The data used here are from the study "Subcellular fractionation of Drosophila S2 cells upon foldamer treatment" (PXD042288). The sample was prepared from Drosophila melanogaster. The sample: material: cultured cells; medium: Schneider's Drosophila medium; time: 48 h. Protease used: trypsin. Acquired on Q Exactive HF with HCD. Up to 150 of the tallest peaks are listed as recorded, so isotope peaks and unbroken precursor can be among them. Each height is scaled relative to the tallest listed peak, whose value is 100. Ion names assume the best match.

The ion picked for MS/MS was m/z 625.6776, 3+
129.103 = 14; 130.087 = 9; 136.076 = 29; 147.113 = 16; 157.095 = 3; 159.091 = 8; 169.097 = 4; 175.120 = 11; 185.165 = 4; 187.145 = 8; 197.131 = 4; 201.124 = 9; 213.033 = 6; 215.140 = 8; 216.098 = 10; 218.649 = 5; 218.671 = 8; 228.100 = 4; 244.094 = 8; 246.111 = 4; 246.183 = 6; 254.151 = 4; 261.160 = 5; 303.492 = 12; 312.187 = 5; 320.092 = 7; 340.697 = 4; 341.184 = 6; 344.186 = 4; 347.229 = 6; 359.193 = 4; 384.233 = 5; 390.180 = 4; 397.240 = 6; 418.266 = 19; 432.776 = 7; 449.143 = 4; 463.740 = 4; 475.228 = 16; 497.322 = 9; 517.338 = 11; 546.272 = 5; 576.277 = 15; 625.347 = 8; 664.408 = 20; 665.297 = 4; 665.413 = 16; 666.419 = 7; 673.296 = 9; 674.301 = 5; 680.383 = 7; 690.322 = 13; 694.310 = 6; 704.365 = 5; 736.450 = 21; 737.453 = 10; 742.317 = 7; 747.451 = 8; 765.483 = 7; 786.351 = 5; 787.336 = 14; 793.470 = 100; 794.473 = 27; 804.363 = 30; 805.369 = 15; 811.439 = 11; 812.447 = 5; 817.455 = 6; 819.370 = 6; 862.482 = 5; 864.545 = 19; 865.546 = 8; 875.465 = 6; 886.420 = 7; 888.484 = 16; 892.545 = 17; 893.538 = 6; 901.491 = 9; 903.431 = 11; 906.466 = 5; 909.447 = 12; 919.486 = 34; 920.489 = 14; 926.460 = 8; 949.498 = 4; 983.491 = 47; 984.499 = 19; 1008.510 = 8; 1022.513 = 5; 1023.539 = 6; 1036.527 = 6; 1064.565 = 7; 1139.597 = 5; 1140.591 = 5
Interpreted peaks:
147.113 y1 +K
246.183 y2 +V
347.229 y3 +T
418.266 y4 +A
517.338 y5 +V
664.408 y6 +F
811.439 y7 +M(+15.99)
926.460 y8 +D
463.740 y8++
983.491 y9 +G
1139.597 y11 +GV
384.233 b3 +LNR
497.322 b4 +L
736.450 b7 +PAA
793.470 b8 +G
397.240 b8++
892.545 b9 +V
129.103 y1-H2O
130.087 y1-NH3
201.124 y4-NH3++
909.447 y8-NH3
1064.565 y10-H2O
864.545 a9
169.097 int PA
320.092 int GDM(+15.99)
665.413 y6 isotope
666.419 y6 2nd isotope
737.453 b7 isotope
794.473 b8 isotope
812.447 y7 isotope
865.546 a9 isotope
984.499 y9 isotope
1140.591 y11 isotope
Leading candidate: LNRLPAAGVGDM(+15.99)FVATVK [confident]
Modified residues: oxidation on M12
Molecular formula: C83H139N23O24S
Theoretical neutral mass: 1874.0084 Da
Mass error: +1.4 ppm
Bonds covered: 13 of 17
Stretches of unproven order: L1-R3, P5-A7